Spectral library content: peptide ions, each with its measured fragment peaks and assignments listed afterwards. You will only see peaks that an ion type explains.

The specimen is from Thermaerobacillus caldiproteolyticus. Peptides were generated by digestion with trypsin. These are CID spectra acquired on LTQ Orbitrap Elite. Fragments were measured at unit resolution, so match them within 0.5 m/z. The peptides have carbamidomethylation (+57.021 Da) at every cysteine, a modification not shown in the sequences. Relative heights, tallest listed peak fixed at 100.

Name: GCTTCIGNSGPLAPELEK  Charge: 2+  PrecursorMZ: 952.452
```text
518.2 2% <y4>
562.3 3% <b5-H2O>
580.1 2% <b5>
615.3 100% <y5>
616.2 23% <y5+i>
675.2 4% <b6-H2O>
686.4 23% <y6>
687.4 7% <y6+i>
793.5 3% <y15²⁺>
847.3 3% <b8-NH3>
864.3 4% <b8>
896.5 13% <y8>
897.6 6% <y8+i>
933.4 5% <b9-H2O>
990.3 2% <b10-H2O>
991.3 2% <b10-NH3>
1008.3 2% <b10>
1040.6 18% <y10>
1041.6 5% <y10+i>
1154.6 11% <y11>
1155.6 4% <y11+i>
1194.6 3% <y12-NH3>
1200.5 4% <b12-H2O>
1201.5 8% <b12-NH3>
1202.5 3% <b12-NH3+i>
1211.6 43% <y12>
1212.6 20% <y12+i>
1218.5 6% <b12>
1219.5 2% <b12+i>
1271.5 17% <b13-H2O>
1272.5 27% <b13-NH3>
1273.5 10% <b13-NH3+i>
1289.5 30% <b13>
1290.6 12% <b13+i>
1324.7 6% <y13>
1325.8 4% <y13+i>
1484.7 4% <y14>
1485.8 2% <y14+i>
1515.6 2% <b15>
1516.8 3% <b15+i>
1628.6 2% <b16>
1629.7 2% <b16+i>
1757.7 2% <b17>
```
Confidence in the match: 0.99

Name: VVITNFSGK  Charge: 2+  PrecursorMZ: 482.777
```text
171.1 13% <a2>
199.1 23% <b2>
291.2 2% <y3>
312.2 4% <b3>
383.8 8% <y7²⁺>
413.2 3% <b4>
438.2 4% <y4>
473.5 33% <p-H2O²⁺>
552.3 6% <y5>
653.3 23% <y6>
654.3 3% <y6+i>
748.4 3% <y7-H2O>
766.4 100% <y7>
767.3 16% <y7+i>
865.5 2% <y8>
```
Confidence in the match: 0.99

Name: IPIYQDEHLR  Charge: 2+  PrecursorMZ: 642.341
```text
211.1 4% <b2>
288.2 2% <y2>
324.2 3% <b3>
425.3 5% <y3>
459.3 2% <a4>
480.8 7% <y7²⁺>
487.3 2% <b4>
537.3 9% <y4-NH3 or y8²⁺>
554.3 11% <y4>
555.4 3% <y4+i>
586.0 100% <y9²⁺>
598.4 2% <b5-NH3>
615.4 3% <b5>
633.5 18% <p-H2O²⁺>
669.4 10% <y5>
670.4 3% <y5+i>
730.4 6% <b6>
731.4 1% <b6+i>
779.4 2% <y6-H2O>
797.4 15% <y6>
798.4 6% <y6+i>
960.5 28% <y7>
961.5 13% <y7+i>
996.6 3% <b8>
997.7 2% <b8+i>
1073.6 14% <y8>
1074.6 7% <y8+i>
1109.6 3% <b9>
1110.6 2% <b9+i>
1170.7 3% <y9>
1171.8 2% <y9+i>
```
Confidence in the match: 0.99